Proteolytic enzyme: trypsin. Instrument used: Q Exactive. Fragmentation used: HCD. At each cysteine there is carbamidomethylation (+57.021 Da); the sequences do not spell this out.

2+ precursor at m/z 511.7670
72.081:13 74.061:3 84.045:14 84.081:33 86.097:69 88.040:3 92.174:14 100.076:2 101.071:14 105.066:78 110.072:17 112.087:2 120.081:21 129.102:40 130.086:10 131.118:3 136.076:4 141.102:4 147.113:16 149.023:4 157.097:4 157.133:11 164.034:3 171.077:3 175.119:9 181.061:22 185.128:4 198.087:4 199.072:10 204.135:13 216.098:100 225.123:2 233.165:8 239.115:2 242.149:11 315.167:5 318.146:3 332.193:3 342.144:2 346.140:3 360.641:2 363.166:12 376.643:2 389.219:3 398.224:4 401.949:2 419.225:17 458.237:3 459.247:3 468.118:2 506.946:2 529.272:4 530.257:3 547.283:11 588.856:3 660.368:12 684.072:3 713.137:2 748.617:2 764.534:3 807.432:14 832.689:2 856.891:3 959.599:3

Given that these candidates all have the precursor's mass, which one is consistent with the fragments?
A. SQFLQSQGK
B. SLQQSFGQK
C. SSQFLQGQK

The peptide is SQFLQSQGK (A).

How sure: very strong
Peak assignments: y(1) 147.113; y(2) 204.135; y(3) 332.193; y(4) 419.225; y(5) 547.283; y(6) 660.368; y(7) 807.432; b(2) 216.098; b(3) 363.166; y(1)-H2O 129.102; y(1)-NH3 130.086; y(3)-NH3 315.167; y(5)-H2O 529.272; y(5)-NH3 530.257; y(8)-H2O++ 459.247; b(2)-H2O 198.087; b(2)-NH3 199.072; b(3)-NH3 346.140; b(4)-H2O 458.237; internal-LQ 242.149; internal-QFL 389.219; imm Q-NH3 84.045; imm K-NH3 84.081; imm L/I 86.097; imm Q 101.071; imm F 120.081